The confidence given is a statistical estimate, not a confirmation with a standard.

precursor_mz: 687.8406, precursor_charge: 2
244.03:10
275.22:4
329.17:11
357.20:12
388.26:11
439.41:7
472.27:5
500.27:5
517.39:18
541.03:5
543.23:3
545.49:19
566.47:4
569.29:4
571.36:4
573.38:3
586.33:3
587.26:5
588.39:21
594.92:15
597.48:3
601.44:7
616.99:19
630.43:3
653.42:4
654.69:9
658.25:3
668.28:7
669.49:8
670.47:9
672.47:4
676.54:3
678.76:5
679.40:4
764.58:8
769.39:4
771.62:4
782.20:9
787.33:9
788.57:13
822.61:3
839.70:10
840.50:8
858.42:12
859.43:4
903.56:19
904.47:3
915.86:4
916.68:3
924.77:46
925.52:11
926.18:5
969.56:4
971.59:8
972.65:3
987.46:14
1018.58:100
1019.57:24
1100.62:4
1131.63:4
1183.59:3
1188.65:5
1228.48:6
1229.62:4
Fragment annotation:
244.03 → b(3)
275.22 → y(2)
329.17 → a(4)
357.20 → b(4)
388.26 → y(3)
472.27 → b(5)
500.27 → y(4)-NH3
517.39 → y(4)
566.47 → y(10)²⁺
569.29 → b(6)-H2O
571.36 → y(5)-NH3
587.26 → b(6)
588.39 → y(5)
594.92 → y(11)²⁺
630.43 → y(12)²⁺
668.28 → b(7)-H2O
672.47 → y(6)-NH3
769.39 → b(8)-H2O
787.33 → b(8)
788.57 → y(7)
858.42 → b(9)
859.43 → b(9) isotope
903.56 → y(8)
904.47 → y(8) isotope
969.56 → b(10)-H2O
987.46 → b(10)
1018.58 → y(9)
1019.57 → y(9) isotope
1100.62 → b(11)
1131.63 → y(10)
1188.65 → y(11)
1228.48 → b(12)
1229.62 → b(12) isotope
Peptide call: DAGIDDVTAELQK - 0.99
PTMs: none
Formula: C57H95N15O24
Calculated monoisotopic mass: 1373.6674 Da
Precursor error: -0.6 ppm
Explained intensity: 61%
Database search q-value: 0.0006
From protein: ABC-type glycerol-3-phosphate transport system, substrate-binding protein (SAMN02745229_00289, A0A1M5QET9)
Order not fixed by the main ion series: V7-T8

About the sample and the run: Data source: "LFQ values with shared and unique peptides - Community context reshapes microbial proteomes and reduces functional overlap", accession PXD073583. Peptides were generated by digestion with trypsin. These are CID spectra. Fragment masses are of low resolution, good to about 0.5 m/z.